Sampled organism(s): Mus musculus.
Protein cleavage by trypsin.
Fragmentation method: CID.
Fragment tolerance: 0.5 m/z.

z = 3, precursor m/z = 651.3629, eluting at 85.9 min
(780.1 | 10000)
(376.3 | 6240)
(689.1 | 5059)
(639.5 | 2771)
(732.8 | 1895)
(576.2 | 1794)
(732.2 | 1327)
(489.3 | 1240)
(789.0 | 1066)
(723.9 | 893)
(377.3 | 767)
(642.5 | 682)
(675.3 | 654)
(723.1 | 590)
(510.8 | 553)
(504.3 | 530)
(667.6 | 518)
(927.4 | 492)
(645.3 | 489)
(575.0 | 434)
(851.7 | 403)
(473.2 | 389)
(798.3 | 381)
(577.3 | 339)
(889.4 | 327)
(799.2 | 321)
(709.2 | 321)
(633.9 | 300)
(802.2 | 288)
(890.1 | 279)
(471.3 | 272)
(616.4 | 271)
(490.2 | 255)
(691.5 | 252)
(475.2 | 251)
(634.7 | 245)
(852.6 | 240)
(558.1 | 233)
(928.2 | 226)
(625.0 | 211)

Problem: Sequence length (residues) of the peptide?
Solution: Residues: 13.

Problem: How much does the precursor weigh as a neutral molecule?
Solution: 1951.067 Da, which is the difference m/z − 1.00728 multiplied by 3.

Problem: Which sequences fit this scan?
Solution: [TMT6plex]-MC[Carbamidomethyl]PAIFAQEVSLK[TMT6plex] - 99%

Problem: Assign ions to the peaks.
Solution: 376.3 [y1]; 377.3 [y1 M+1]; 475.2 [b6++]; 489.3 [y2]; 490.2 [y2 M+1]; 510.8 [b7++]; 576.2 [y3]; 577.3 [y3 M+1]; 639.5 [b9++]; 675.3 [y4]; 689.1 [b10++ or b4]; 732.8 [b11++]; 780.1 [b12-H2O++]; 789.0 [b12++]; 802.2 [b5]

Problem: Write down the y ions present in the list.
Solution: y1, y2, y3 and y4.

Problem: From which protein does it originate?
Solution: PI-PLC X domain-containing protein 3 (Plcxd3, Q8BLJ3), residues 170 to 182.